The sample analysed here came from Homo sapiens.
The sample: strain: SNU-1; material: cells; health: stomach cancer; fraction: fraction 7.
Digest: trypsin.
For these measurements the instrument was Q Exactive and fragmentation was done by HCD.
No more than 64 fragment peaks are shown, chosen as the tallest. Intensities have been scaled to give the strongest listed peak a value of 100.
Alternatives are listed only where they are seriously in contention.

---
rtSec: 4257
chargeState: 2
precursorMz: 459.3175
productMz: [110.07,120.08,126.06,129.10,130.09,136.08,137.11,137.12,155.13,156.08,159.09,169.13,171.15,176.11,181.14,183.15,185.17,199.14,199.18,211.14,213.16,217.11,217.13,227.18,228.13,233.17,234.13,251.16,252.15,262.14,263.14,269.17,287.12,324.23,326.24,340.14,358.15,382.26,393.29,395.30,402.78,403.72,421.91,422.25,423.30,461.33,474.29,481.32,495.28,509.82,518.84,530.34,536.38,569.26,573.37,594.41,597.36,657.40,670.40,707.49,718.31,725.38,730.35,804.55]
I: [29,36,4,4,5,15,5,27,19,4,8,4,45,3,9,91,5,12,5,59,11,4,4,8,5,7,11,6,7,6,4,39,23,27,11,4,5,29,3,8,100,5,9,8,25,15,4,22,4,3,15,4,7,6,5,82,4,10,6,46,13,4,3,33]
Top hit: IPILVINK[+8.0142]
Estimated confidence: 99%
Modified residues: a heavy SILAC label on K8
Theoretical neutral mass: 916.6201 Da
Bonds covered: 7 of 7
Measured neutral mass: 916.620 Da
Order not fixed by the main ion series: none
Ions assigned: y1-H2O = 137.12; y1 = 155.13; a2 = 183.15; int(LV-CO) = 185.17; int(IL-CO) = 199.18; b2 = 211.14; int(LV) = 213.16; int(IL) = 227.18; int(IN) = 228.13; y2-NH3 = 252.15; y2 = 269.17; b3 = 324.23; int(ILV) = 326.24; y3 = 382.26; y7 2+ = 402.78; int(PILV) = 423.30; y4 = 481.32; b5 = 536.38; y5 = 594.41; y6 = 707.49; y7 = 804.55